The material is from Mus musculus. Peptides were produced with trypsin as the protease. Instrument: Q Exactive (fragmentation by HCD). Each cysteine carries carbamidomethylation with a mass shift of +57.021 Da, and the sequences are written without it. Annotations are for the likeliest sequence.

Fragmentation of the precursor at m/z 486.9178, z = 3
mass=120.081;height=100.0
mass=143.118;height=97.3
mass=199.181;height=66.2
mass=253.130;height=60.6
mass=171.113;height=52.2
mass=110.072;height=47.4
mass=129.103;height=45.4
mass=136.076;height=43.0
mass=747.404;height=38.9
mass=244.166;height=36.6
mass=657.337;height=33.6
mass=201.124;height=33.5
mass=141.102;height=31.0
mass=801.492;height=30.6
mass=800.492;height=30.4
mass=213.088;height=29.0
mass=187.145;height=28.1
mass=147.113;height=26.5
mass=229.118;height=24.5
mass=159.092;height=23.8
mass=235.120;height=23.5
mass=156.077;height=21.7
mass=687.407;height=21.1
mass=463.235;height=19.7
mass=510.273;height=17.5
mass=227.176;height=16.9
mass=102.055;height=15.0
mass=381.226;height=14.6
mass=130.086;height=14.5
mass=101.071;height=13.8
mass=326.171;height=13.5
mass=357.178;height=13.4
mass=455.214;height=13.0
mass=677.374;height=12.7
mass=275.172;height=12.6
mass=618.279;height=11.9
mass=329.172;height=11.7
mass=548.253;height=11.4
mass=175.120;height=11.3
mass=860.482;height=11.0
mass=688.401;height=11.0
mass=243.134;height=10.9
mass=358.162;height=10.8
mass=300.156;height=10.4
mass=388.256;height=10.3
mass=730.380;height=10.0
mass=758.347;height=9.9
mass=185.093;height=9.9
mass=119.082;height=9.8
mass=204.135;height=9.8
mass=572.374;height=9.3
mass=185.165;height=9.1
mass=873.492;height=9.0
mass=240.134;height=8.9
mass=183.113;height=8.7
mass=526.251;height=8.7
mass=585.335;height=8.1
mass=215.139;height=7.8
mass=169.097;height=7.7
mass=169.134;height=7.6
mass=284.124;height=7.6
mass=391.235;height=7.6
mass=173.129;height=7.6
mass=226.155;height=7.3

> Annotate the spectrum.
156.08	y1
253.13	y2
381.23	y3
510.27	y4
657.34	y5
329.17	y5^2
463.24	y11^3
169.10	b2
284.12	b3
526.25	b5
235.12	y2-H2O
141.10	a2
326.17	internal-PDL
358.16	internal-DLE
455.21	internal-PDLE
618.28	internal-PDLEY
102.06	imm E
110.07	imm H
120.08	imm F
136.08	imm Y

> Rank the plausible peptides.
  APDLEYLFEKPH (0.99)